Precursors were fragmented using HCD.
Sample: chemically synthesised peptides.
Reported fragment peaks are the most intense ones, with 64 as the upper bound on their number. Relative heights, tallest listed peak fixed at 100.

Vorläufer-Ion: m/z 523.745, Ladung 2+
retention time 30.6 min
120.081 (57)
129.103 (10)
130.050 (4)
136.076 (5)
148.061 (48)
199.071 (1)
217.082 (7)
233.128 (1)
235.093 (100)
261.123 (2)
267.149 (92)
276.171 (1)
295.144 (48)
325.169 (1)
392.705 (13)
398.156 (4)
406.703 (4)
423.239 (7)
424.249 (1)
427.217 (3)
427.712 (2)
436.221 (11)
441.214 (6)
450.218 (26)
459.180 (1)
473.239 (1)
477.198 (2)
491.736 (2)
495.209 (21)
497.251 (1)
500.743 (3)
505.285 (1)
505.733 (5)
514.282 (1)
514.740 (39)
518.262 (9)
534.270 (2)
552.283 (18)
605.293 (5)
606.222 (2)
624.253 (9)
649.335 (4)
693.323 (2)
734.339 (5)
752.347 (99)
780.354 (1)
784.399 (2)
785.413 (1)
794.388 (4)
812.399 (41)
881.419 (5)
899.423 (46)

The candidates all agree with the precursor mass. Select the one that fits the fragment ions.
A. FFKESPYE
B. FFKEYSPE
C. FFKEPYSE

It's C: FFKEPYSE. How many b and y ions match? 9 for A, 9 for B and 15 for C.

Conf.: high
Annotation: 120.08 -> imm. F, 130.05 -> y1-H2O, 136.08 -> imm. Y, 148.06 -> y1, 217.08 -> y2-H2O, 233.13 -> internal PY-CO, 235.09 -> y2, 261.12 -> internal PY, 267.15 -> a2, 276.17 -> internal FK, 295.14 -> b2, 325.17 -> b5^2, 398.16 -> y3, 406.70 -> b6^2, 423.24 -> b3, 441.21 -> b7-H2O^2, 450.22 -> b7^2, 477.20 -> y4-H2O, 495.21 -> y4, 514.74 -> precursor-H2O^2, 518.26 -> internal KEPY, 534.27 -> b4-H2O, 552.28 -> b4, 624.25 -> y5, 649.34 -> b5, 734.34 -> y6-H2O, 752.35 -> y6, 784.40 -> a6, 794.39 -> b6-H2O, 812.40 -> b6, 881.42 -> b7-H2O, 899.42 -> b7